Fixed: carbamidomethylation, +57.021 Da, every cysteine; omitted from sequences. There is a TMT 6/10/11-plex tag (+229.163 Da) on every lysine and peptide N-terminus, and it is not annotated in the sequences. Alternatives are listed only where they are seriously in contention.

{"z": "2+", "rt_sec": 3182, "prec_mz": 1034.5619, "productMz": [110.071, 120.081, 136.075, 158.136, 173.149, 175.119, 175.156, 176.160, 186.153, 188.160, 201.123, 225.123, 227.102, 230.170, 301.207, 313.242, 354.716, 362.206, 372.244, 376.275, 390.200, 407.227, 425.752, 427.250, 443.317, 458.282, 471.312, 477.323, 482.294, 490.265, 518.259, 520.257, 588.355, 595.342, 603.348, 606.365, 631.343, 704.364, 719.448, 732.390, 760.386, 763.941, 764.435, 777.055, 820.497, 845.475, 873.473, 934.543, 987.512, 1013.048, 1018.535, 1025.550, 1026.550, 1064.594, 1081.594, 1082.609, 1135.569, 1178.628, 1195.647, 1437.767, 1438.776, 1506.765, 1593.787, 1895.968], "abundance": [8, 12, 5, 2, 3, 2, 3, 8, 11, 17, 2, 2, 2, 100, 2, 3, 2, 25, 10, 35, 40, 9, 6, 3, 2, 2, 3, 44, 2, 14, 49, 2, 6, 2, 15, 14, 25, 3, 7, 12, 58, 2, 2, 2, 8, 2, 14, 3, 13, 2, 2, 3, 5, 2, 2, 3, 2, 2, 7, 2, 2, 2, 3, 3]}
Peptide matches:
1. CQLEINFNTLQ(+0.98)TK, 99%
Modified residues: deamidation on Q11
Chemical formula: C85[13C]8H152N20[15N]2O28S
Intensity explained: 78%
Cleavages seen: 12 of 12
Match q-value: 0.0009
Observed mass: 2067.109 Da
Stretches of unproven order: none
Marked peaks: Imm-F 120.081; whole tag 230.170; a1 362.206; y1 376.275; b1 390.200; y2 477.323; a2 490.265; b2 518.259; y3-H2O 588.355; a3 603.348; y3 606.365; b3 631.343; y4 719.448; a4 732.390; b4 760.386; y5 820.497; a5 845.475; b5 873.473; y6 934.543; b6 987.512; precursor-H2O++ 1025.550; y8-NH3 1178.628; y8 1195.647; y10 1437.767; y10 M+1 1438.776

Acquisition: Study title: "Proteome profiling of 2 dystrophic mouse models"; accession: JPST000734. Organism of origin: Mus musculus. The sample: strain: C57BL/6 background; material: tibialis anterior muscle; health: mixed: healthy and Duchenne muscular dystrophy models; multiplexed genotypes: wild type, mdx, mdx52 (3 mice each); fraction: IEF fraction 53. Protein cleavage by trypsin. Instrument = Q Exactive; fragmentation = HCD.